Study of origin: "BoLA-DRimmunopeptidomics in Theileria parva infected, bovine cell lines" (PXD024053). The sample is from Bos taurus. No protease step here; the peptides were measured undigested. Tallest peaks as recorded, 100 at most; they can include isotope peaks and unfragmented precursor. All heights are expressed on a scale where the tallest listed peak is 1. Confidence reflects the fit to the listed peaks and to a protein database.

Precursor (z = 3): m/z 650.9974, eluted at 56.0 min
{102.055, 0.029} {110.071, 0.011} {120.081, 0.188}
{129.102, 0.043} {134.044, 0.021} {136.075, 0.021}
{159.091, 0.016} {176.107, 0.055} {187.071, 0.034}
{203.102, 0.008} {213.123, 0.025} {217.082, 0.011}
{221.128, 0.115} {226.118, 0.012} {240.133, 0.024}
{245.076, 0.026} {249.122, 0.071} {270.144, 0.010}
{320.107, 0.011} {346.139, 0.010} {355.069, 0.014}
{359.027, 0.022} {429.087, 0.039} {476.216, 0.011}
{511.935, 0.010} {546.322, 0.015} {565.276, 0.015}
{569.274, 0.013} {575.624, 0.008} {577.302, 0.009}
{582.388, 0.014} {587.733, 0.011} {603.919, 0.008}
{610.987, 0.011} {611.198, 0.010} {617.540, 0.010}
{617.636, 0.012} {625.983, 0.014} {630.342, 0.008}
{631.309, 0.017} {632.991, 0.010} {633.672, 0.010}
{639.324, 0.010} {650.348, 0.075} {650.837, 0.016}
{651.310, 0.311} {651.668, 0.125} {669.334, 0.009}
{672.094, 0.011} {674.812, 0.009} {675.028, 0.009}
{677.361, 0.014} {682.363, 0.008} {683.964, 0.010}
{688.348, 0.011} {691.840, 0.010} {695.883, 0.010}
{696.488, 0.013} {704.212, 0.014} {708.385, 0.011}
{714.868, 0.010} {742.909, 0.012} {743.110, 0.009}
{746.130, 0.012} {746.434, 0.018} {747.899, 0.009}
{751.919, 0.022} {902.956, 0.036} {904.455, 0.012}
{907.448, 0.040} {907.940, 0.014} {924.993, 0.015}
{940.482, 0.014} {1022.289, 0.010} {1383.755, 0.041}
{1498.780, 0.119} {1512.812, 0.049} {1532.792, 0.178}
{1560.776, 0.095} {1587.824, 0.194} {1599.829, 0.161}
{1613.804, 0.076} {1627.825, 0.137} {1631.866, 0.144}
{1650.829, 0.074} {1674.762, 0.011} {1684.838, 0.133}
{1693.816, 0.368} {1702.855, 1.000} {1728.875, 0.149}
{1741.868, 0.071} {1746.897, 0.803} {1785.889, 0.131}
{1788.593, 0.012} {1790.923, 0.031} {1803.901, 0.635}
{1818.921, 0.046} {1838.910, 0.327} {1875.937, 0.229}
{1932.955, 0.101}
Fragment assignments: 320.107 = y(3); 1587.824 = y(14); 1702.855 = y(15); 1803.901 = y(16); 249.122 = b(2); 751.919 = b(13) 2+; 1631.866 = b(14); 1746.897 = b(15); 1875.937 = b(16); 187.071 = y(2)-H2O; 1684.838 = y(15)-H2O; 1785.889 = y(16)-H2O; 346.139 = b(3)-H2O; 742.909 = b(13)-H2O 2+; 1728.875 = b(15)-H2O; 221.128 = a(2); 217.082 = internal-TD; 245.076 = internal-ED; 102.055 = imm. E; 120.081 = imm. F
Peptide: FTDGTIRLSRLELEDEG (confidence 0.90)
Elemental formula: C83H135N23O31
Calculated monoisotopic mass: 1949.9694 Da
Error: +0.5 ppm
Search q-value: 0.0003
Precursor neutral mass: 1949.970 Da